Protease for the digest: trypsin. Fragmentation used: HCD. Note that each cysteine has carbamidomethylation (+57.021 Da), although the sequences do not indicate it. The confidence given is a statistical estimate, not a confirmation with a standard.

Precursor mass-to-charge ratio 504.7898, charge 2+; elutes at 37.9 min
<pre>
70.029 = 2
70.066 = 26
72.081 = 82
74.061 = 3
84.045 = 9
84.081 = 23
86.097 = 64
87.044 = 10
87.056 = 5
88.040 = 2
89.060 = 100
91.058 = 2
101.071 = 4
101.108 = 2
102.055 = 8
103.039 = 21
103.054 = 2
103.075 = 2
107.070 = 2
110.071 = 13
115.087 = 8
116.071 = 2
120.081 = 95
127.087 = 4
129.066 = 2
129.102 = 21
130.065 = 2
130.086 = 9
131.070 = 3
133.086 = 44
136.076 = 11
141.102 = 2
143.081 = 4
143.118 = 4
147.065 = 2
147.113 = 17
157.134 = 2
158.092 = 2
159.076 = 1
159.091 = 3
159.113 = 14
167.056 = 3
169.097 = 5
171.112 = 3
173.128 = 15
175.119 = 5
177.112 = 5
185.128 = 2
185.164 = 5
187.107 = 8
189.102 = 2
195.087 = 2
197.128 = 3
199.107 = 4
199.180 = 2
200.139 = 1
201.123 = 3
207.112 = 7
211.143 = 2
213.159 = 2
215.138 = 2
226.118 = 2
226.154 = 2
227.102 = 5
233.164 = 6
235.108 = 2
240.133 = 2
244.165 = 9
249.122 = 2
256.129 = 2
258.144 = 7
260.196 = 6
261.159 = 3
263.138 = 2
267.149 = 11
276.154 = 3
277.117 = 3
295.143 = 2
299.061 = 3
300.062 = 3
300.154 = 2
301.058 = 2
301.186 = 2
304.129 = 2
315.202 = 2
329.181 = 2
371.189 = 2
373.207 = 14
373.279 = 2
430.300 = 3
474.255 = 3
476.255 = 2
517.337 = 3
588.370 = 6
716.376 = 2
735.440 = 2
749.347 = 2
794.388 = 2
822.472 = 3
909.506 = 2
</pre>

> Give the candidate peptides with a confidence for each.
VSSFASGLLK [0.99]

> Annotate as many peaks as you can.
y1 +K: 147.11
y2 +L: 260.20
y3 +L: 373.28
y4 +G: 430.30
y5 +S: 517.34
y6 +A: 588.37
y7 +F: 735.44
y8 +S: 822.47
y9 +S: 909.51
b2 +VS: 187.11
y1-H2O: 129.10
y1-NH3: 130.09
b2-H2O: 169.10
b3-H2O: 256.13
a2: 159.11
int(SGL-H2O): 240.13
int(SGL): 258.14
int(ASGL): 329.18
imm V: 72.08
imm K-NH3: 84.08
imm L/I: 86.10
imm K: 101.11
imm F: 120.08

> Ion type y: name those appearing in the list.
y1, y2, y3, y4, y5, y6, y7, y8 and y9.

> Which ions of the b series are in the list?
b2.